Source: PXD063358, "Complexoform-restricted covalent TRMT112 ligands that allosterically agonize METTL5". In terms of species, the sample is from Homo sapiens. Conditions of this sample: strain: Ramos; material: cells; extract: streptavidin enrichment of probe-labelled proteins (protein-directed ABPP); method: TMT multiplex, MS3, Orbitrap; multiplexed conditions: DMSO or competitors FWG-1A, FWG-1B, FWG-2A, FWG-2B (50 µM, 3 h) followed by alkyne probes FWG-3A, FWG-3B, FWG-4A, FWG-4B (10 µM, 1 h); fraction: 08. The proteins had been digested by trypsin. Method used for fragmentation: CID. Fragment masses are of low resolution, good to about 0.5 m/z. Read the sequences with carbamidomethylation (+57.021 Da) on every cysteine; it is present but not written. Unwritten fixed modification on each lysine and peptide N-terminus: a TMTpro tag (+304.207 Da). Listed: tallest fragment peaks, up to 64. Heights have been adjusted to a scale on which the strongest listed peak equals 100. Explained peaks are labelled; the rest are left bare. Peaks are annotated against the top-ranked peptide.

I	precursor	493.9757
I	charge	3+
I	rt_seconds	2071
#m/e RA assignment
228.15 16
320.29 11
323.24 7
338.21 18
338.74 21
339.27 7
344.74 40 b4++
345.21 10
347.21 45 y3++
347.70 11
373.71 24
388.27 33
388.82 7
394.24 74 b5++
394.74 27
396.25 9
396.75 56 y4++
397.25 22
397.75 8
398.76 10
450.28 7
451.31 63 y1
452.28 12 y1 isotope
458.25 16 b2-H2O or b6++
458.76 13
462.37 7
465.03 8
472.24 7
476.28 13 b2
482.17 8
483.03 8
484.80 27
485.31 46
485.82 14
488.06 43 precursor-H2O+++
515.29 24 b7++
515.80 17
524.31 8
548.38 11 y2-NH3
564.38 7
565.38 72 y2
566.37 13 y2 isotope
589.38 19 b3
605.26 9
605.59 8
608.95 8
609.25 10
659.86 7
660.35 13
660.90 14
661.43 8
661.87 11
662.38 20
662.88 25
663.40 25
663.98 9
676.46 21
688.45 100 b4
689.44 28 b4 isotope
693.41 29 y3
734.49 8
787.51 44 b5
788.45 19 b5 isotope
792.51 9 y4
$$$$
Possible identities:
#1 GNLVVQNK (prob. 0.99)
Modifications: only the fixed ones
Mass error: -0.9 ppm
Backbone bonds with an ion: 6 of 7
Protein: Protein timeless homolog (TIMELESS, Q9UNS1)
Position in protein: 521-528
Species: Homo sapiens
Observed mass: 1478.905 Da